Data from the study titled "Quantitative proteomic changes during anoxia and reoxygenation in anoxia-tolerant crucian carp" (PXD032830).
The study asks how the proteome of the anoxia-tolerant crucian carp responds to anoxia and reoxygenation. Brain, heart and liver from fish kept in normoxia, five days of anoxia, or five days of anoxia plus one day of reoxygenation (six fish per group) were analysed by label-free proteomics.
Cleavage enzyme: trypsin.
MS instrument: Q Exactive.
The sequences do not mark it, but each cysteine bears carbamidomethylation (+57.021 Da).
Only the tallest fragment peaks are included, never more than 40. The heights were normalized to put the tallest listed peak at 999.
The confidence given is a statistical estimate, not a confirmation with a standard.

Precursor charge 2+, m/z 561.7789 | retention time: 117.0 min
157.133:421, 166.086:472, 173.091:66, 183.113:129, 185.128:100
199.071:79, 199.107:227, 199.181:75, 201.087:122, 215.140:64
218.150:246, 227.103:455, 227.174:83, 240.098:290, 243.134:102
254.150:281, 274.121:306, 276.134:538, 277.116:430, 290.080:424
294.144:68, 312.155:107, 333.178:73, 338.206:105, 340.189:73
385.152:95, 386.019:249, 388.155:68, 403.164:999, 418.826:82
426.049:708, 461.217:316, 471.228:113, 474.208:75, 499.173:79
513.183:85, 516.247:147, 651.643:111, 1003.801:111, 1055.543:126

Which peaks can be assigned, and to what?
y1 +F 166.09; y2 +Q 294.14; b2 +LC 274.12; b3 +E 403.16; b4 +L 516.25; y2-H2O 276.13; y2-NH3 277.12; b3-H2O 385.15

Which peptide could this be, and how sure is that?
LCELLAEQF (99%)

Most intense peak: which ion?
The ion b3 accounts for m/z 403.164: the first 3 residues (LCE), charge 1+.

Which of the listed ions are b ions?
b2, b3 and b4.

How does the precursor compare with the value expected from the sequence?
We calculate m/z 561.7786, so the error is +0.5 ppm.